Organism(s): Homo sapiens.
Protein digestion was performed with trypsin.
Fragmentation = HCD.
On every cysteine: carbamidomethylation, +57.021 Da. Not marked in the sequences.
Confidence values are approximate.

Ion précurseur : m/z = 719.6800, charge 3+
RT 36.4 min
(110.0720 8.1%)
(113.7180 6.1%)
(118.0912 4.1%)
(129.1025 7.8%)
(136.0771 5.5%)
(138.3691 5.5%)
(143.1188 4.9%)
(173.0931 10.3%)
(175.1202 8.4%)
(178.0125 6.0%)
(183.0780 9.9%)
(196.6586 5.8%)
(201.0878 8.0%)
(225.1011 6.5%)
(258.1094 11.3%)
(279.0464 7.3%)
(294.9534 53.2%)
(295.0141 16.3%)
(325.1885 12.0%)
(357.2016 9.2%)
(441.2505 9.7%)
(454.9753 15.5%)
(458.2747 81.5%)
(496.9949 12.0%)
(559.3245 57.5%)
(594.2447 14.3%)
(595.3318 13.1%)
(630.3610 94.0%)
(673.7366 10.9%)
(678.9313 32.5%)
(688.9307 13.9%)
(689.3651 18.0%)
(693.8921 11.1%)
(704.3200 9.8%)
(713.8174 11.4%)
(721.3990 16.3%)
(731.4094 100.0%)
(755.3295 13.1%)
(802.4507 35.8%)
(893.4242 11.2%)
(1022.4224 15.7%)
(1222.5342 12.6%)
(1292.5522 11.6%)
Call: EAGLSQSHDDLSN[+0.9840]ATATPSVR
Conf.: uncertain, 60%
Alternatives: EAGLSQSHDDLSNATATPSVR selected as M+1 - outside chance, 25%
Species: Homo sapiens; Neutral mass: 2156.018 Da
Labelled peaks (top candidate): 731.4094: y7; 630.3610: y6; 458.2747: y4; 559.3245: y5; 802.4507: y8; 1022.4224: b10-H2O; 755.3295: b15-H2O++; 1222.5342: b12-H2O; 713.8174: b14++; 258.1094: b3; 173.0931: a2; 183.0780: b2-H2O; 441.2505: y4-NH3; 357.2016: y7-H2O++; 175.1202: y1; 110.0720: imm. H; 201.0878: b2; 225.1011: SH internal